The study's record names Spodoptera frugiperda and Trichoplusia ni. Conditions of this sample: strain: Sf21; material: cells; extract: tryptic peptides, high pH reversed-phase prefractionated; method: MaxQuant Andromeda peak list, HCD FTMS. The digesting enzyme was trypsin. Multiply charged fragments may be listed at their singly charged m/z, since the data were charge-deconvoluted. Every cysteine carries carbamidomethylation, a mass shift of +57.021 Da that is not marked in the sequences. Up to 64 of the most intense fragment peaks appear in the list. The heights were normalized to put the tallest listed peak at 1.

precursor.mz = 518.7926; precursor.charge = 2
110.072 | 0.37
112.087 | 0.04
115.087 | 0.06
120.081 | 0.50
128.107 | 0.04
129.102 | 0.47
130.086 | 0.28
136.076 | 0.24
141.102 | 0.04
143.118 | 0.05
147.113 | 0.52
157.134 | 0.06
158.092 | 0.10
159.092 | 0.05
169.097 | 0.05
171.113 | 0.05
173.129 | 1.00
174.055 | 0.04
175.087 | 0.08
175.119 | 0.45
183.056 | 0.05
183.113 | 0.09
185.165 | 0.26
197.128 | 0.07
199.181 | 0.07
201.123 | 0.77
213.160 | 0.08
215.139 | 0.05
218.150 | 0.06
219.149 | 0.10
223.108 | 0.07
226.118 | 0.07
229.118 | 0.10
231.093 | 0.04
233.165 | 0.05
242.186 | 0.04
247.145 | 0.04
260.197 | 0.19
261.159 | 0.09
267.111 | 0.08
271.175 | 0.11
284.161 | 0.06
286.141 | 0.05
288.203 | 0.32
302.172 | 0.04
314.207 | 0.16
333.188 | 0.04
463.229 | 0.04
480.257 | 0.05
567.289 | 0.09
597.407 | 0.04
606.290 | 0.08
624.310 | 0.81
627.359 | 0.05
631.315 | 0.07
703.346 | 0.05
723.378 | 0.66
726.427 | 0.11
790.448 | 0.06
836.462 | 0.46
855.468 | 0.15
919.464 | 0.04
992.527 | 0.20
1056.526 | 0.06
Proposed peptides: {"SIIVGSFGTR": "99%"}
Modifications: none | Molecular formula: C46H77N13O14 | Intensity explained: 53% | Backbone bonds with an ion: 7 of 9 | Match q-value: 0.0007 | Neutral mass: 1035.571 Da
Explained peaks: 112.09 R-NH3 immonium | 120.08 F immonium | 158.09 y1-NH3 | 173.13 a2 | 175.12 y1 | 183.11 b2-H2O | 185.17 int(IV-CO) | 201.12 b2 | 213.16 int(IV) | 314.21 b3 | 333.19 y3 | 463.23 y4-NH3 | 480.26 y4 | 567.29 y5 | 624.31 y6 | 723.38 y7 | 836.46 y8